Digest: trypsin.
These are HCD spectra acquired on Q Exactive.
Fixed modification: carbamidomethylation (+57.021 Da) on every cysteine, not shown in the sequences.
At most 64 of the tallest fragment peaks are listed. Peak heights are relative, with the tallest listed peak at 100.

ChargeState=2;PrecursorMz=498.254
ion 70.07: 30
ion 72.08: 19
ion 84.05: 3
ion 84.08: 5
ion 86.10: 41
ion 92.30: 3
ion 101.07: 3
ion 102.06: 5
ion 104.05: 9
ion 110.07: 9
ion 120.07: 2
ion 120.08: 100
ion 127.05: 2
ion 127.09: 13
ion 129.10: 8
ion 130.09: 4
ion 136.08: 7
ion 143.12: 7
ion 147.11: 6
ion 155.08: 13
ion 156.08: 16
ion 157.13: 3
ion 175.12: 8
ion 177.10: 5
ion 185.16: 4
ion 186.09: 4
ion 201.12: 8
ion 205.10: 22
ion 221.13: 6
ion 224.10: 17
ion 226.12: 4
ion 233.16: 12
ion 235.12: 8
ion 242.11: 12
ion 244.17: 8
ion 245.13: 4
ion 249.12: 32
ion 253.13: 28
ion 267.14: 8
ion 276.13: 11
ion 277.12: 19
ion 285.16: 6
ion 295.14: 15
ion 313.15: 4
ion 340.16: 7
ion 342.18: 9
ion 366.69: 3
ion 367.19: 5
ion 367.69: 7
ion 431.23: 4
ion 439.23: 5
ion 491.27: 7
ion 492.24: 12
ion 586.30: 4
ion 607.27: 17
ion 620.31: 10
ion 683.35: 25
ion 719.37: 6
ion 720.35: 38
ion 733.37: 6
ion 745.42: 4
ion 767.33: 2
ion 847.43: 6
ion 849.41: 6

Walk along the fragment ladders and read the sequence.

Converting the precursor at m/z 498.254 (2+) to neutral mass gives 994.493 Da.

y series, C-terminal residue first, counted from water plus a proton (19.018):
y1 156.08: +137.06 = H
y2 253.13: +97.05 = P
y3 340.16: +87.03 = S
y4 439.23: +99.07 = V
y5 586.30: +147.07 = F
y6 683.35: +97.05 = P
Beyond the last y ion, up to the whole peptide (MH+): 312.15 = a stretch of undetermined residues

The b-ion series, read from the N-terminus, with a start of 1.007 (one proton):
b2 155.08: +154.07 = a gap, perhaps G + P
b3 242.11: +87.03 = S
b4 313.15: +71.04 = A

Partial sequence: [gap 154.07]SAPFVSPH.

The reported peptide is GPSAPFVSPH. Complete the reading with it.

GP accounts for the 154.07 gap (calc. 154.074).
The whole peptide comes to 994.487 Da, against 994.493 measured.

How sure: almost certain, 99%
Labelled peaks: 156.08 (y1+), 253.13 (y2+), 340.16 (y3+), 439.23 (y4+), 586.30 (y5+), 683.35 (y6+), 342.18 (y6++), 155.08 (b2+), 242.11 (b3+), 313.15 (b4+), 235.12 (y2-H2O+), 224.10 (b3-H2O+), 295.14 (b4-H2O+), 127.09 (a2+), 285.16 (a4+), 245.13 (PF internal), 431.23 (PFVS internal), 70.07 (imm P), 72.08 (imm V), 110.07 (imm H), 120.08 (imm F)